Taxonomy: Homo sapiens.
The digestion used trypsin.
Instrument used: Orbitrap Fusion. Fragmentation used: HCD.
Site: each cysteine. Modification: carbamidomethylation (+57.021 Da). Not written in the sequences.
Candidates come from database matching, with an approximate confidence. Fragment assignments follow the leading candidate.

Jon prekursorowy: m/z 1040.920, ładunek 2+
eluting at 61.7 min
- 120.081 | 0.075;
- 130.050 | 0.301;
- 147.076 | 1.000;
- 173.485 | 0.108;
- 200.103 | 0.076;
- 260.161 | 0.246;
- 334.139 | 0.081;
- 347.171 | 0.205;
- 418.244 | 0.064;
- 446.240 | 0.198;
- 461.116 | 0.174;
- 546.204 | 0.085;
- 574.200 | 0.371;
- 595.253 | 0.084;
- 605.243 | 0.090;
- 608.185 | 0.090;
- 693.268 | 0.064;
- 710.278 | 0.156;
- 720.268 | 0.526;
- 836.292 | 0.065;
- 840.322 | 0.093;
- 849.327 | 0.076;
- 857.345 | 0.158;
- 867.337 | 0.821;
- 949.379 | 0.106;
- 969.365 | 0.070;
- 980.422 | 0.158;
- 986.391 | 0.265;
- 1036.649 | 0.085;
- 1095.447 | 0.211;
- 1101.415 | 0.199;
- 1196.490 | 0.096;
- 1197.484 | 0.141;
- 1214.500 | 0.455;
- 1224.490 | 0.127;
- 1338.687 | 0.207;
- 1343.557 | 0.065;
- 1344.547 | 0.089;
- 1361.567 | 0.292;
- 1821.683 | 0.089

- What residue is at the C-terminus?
  Q, that is, glutamine.

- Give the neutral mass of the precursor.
  Using (m/z − 1.00728) × 2, the mass is 2079.825 Da.

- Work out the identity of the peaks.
  imm(F) (120.081), y1-NH3 (130.050), y1 (147.076), y2 (260.161), b3 (334.139), internal DDDD (461.116), b5 (595.253), y5 (605.243), b6 (710.278), y6 (720.268), b7-NH3 (840.322), y7-H2O (849.327), b7 (857.345), y7 (867.337), b8-NH3 (969.365), y8 (980.422), b8 (986.391), y9 (1095.447), b9 (1101.415), b10-H2O (1196.490), b10-NH3 (1197.484), b10 (1214.500), y10 (1224.490), b11-H2O (1343.557), b11-NH3 (1344.547), b11 (1361.567), b15 (1821.683)

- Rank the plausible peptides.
  1. ADFFNDFEDLFDDDDIQ, secure

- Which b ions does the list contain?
  b3, b5, b6, b7, b8, b9, b10, b11 and b15.

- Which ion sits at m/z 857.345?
  The ion at m/z 857.345 is b7, corresponding to the first 7 residues (ADFFNDF), charge 1+.

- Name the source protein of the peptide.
  COP9 signalosome complex subunit 9 (COPS9, Q8WXC6), residues 41 to 57.